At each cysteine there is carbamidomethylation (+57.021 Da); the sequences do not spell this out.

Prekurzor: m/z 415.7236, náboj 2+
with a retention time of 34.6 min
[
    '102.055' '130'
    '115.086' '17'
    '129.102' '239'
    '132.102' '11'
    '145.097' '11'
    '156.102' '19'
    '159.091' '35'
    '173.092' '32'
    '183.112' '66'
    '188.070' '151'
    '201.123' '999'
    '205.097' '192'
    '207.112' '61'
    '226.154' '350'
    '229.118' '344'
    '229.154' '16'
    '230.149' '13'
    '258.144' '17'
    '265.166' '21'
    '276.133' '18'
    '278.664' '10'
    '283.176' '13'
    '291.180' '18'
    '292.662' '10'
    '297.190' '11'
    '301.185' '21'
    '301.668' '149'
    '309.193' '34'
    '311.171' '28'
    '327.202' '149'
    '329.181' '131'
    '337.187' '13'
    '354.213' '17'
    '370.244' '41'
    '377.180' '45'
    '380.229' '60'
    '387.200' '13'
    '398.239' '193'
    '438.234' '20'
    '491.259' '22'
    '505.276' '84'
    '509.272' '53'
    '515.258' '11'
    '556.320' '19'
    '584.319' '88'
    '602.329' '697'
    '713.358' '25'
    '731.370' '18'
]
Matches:
* VEPKTAW: firm
Molecular formula: C39H59N9O11
Mass error: -0.9 ppm
Matched intensity: 77%
Bonds covered: 6 of 6
Taxon: Homo sapiens
Order not shown by the fragments: none
Explained peaks:
m/z 102.06: E immonium
m/z 145.10: int TA-28
m/z 159.09: W immonium
m/z 173.09: int TA
m/z 201.12: a2
m/z 205.10: y1
m/z 226.15: int PK
m/z 229.12: b2
m/z 230.15: int KT
m/z 276.13: y2
m/z 283.18: int KTA-18
m/z 292.66: y5-18^2+
m/z 301.19: int KTA
m/z 301.67: y5^2+
m/z 309.19: int PKT-18
m/z 327.20: int PKT
m/z 377.18: y3
m/z 398.24: int PKTA
m/z 505.28: y4
m/z 584.32: y5-18
m/z 602.33: y5
m/z 713.36: y6-18
m/z 731.37: y6

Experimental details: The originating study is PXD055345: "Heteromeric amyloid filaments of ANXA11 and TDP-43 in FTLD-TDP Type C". Organism of origin: Homo sapiens. Conditions of this sample: material: prefrontal cortex, sarkosyl-insoluble filament extract; clinical group: FTLD-TDP type C; extract: sarkosyl-insoluble, chymotrypsin digest; fraction: 1. Proteins were subjected to digestion with chymotrypsin. Acquisition: HCD on Q Exactive Plus.